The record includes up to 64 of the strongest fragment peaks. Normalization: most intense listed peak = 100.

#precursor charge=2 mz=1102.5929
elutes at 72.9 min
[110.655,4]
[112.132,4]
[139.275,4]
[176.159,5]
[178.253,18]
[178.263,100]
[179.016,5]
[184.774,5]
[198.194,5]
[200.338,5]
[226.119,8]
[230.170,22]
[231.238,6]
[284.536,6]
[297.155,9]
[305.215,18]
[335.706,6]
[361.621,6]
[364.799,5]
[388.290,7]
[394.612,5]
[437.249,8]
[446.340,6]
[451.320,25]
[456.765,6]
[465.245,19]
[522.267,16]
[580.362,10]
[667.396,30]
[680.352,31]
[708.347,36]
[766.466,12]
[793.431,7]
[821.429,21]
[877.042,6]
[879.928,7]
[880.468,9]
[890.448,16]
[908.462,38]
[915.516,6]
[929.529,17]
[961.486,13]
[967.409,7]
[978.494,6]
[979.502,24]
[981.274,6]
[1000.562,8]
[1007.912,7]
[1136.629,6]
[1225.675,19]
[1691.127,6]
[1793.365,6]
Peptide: (+304.21)-C(+57.02)GWLSAPQAYVSEK(+304.21), 0.99
PTMs: a TMTpro tag on the N-terminus, carbamidomethylation on C1 and a TMTpro tag on K14
Precursor mass error: +5.4 ppm
Bond coverage: 12 of 13
Precursor neutral mass: 2203.171 Da
Interpreted peaks:
908.462	b5+
708.347	b3+
680.352	a3+
667.396	y3+
451.320	y1+
979.502	b6+
821.429	b4+
1225.675	y8+
465.245	b1+
305.215	tag ion
929.529	y5+
522.267	b2+
890.448	b5-H2O+
961.486	b6-H2O+
766.466	y4+
580.362	y2+
297.155	internal-APQ
880.468	a5+
226.119	internal-PQ
437.249	a1+
1000.562	y6+
793.431	a4+

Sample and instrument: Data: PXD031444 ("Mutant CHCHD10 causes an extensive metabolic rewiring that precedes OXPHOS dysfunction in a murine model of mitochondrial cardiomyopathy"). Sample species: Mus musculus. Recorded for this sample: material: heart. Digestion of the proteins employed trypsin. The fragmentation method was HCD, and the measurements were made on Orbitrap Fusion Lumos.